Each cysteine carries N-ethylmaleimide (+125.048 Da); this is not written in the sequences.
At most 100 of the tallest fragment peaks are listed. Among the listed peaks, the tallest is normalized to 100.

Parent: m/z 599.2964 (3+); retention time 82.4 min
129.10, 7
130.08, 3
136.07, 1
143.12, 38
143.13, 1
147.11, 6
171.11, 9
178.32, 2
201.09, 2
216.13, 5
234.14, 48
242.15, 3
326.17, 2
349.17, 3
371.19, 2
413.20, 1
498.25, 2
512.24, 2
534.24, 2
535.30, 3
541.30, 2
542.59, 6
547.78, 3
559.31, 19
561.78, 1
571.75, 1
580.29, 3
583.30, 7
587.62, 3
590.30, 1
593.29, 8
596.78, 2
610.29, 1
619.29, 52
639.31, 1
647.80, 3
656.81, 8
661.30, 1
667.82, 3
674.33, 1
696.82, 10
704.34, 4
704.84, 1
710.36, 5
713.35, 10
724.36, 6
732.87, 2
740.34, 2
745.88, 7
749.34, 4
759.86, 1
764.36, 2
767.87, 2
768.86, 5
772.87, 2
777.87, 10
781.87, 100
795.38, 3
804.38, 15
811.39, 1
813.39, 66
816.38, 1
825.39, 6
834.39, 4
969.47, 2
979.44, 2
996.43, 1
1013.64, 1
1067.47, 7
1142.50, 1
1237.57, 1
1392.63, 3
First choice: GIAELGIYPAVDPLDSK with a calcium ion in place of two protons (+37.947 Da) (unlocalised)
Assignment confidence: 90%
Competing matches: none
Observed mass: 1794.867 Da
Annotated peaks: 813.39 = y15(2+); 619.29 = y11-H2O(2+); 234.14 = y2; 143.12 = a2; 559.31 = y5; 804.38 = y15-H2O(2+); 713.35 = y13(2+); 777.87 = y14(2+); 171.11 = b2; 593.29 = p-H2O(3+); 656.81 = y12(2+); 129.10 = y1-H2O; 542.59 = y15(3+); 147.11 = y1; 768.86 = y14-H2O(2+); 216.13 = y2-H2O; 704.34 = y13-H2O(2+); 242.15 = b3; 130.08 = y1-NH3; 647.80 = y12-H2O(2+); 349.17 = y3; 580.29 = y16(3+); 371.19 = b4; 541.30 = b6; 326.17 = internal-PLD; 201.09 = internal-AE; 979.44 = y9; 1237.57 = b12; 704.84 = y13-NH3(2+); 136.07 = imm Y; 571.75 = y10(2+); 413.20 = internal-PLDS; 1142.50 = y10

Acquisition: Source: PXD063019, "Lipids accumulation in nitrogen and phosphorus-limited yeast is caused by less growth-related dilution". Species listed for the study: Yarrowia lipolytica and Rhodotorula toruloides. Sample details: strain: IFO0880; material: cells; method: label-free data-dependent acquisition, Orbitrap Fusion Lumos. The proteins were cleaved with trypsin. Fragment ions were generated by HCD.